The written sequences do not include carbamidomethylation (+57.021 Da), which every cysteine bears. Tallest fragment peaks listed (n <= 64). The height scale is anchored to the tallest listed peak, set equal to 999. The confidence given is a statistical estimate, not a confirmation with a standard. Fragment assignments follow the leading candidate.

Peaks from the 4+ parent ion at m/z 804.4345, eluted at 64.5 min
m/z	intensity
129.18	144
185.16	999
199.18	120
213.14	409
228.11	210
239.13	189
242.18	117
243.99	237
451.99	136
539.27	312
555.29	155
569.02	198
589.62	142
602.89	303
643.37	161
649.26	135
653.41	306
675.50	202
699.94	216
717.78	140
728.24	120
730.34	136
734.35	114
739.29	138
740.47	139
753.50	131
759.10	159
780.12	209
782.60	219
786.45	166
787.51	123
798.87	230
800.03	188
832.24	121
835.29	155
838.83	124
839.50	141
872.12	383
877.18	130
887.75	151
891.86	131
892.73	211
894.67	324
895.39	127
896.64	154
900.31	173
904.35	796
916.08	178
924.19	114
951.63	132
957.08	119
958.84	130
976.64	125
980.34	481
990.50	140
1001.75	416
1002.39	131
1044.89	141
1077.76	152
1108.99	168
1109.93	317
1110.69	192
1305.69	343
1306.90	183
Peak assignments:
m/z 129.18: y1-H2O
m/z 185.16: a2
m/z 213.14: b2
m/z 242.18: y2-H2O
m/z 539.27: b6-H2O
m/z 555.29: y10^2+
m/z 653.41: y12^2+
m/z 739.29: y6
m/z 753.50: b16^2+ or b8-H2O
m/z 782.60: y23^3+
m/z 798.87: y15^2+
m/z 838.83: b18^2+
m/z 872.12: b27^3+
m/z 904.35: y17^2+
m/z 916.08: y27^3+
m/z 951.63: y8
m/z 1001.75: y30^3+
m/z 1108.99: y22^2+
m/z 1109.93: y10
m/z 1305.69: y12
Best match: VIAGESVDVKPGNAAPIGSM(ox)PVGTIVHNVELK, probability 0.90
PTMs: oxidation on M20
Chemical formula: C141H236N38O45S
Theoretical neutral mass: 3213.7067 Da
Precursor mass error: +0.7 ppm
Matched intensity: 45%
Bond coverage: 12 of 31
From protein: Large ribosomal subunit protein uL2 (rplB, A9W4Q4)
Location: 117-148
Species: Methylorubrum extorquens
Neutral mass: 3213.709 Da

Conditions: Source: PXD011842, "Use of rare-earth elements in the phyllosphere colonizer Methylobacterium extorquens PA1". Sample source (organism): Methylorubrum extorquens PA1. Recorded for this sample: strain: PA1; material: bacterial cells. Digestion was done with trypsin. Mass spectrometer: Orbitrap Fusion. Fragmentation method: HCD. Fragment tolerance: 0.5 m/z.